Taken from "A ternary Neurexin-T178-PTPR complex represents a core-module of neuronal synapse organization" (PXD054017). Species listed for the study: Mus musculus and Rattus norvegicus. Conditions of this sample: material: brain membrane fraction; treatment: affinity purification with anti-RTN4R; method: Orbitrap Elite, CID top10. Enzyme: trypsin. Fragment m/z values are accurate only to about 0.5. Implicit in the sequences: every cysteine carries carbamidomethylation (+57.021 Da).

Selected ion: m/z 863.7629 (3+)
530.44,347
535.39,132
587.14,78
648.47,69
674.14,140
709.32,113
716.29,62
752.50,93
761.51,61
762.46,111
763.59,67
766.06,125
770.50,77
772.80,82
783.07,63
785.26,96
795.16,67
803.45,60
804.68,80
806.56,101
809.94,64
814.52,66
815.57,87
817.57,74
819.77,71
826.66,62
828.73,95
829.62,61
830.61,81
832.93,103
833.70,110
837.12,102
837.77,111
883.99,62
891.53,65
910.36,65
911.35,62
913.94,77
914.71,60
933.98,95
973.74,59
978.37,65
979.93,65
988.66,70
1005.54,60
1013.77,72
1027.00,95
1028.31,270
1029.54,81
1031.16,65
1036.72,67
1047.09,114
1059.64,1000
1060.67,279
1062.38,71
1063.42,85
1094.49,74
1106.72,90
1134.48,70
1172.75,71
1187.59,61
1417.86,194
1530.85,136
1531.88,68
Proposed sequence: SAGTDGPLALYGWGALPAENISLCR
Posterior probability: 90%
Molecular formula: C114H177N31O36S | Theoretical neutral mass: 2588.2693 Da | Explained intensity: 52% | Backbone bonds with an ion: 11 of 24 | Observed mass: 2588.267 Da
Fragment annotation:
1059.64,y9
530.44,y9++
1060.67,y9 13C
1028.31,b21++
1417.86,b15
674.14,b14++
1530.85,b16
535.39,y4
766.06,b16++
709.32,b15++
762.46,y6
752.50,b9-H2O
772.80,y14++
770.50,b9
1172.75,y10
648.47,y5
1531.88,b16 13C
763.59,y6 13C
814.52,b17++
891.53,y7
1187.59,y22++